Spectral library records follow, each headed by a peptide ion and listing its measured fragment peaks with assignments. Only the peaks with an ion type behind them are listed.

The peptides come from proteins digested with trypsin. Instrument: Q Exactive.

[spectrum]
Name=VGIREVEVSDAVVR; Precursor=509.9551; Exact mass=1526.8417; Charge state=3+
      Mass    rel_int      label
   175.119         45         y1
   257.160          2     y2-NH3
   274.186          9         y2
   373.256         12         y3
   444.292         53         y4
   555.324          8         b5
   559.318         33         y5
   646.351         72         y6
   654.393         14         b6
   705.890          8  y13-H2O²⁺
   714.892         27      y13²⁺
   745.417         17         y7
   755.440         16         a7
   783.434        100         b7
   882.501          8         b8
Assignment confidence: firm, 99%

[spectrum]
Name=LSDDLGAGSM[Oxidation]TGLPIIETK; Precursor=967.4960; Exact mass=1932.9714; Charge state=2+
      Mass    rel_int      label
   147.112          5         y1
   171.113          2 internal LG
   201.123         10         b2
   248.160         17         y2
   286.139          2 internal DLG
   318.092         14 internal SDD
   359.193         16     y3-H2O
   377.203         15         y3
   431.177         21         b4
   453.271          2 internal PIIE
   490.288         24         y4
   700.424        100         y6
   870.528         14         y8
   971.577         13         y9
  1198.668         13  y12-CH4SO
  1205.639          2        y11
  1262.663         26        y12
  1326.730         14  y14-CH4SO
  1333.703          7        y13
  1390.725         27        y14
Assignment confidence: firm, 99%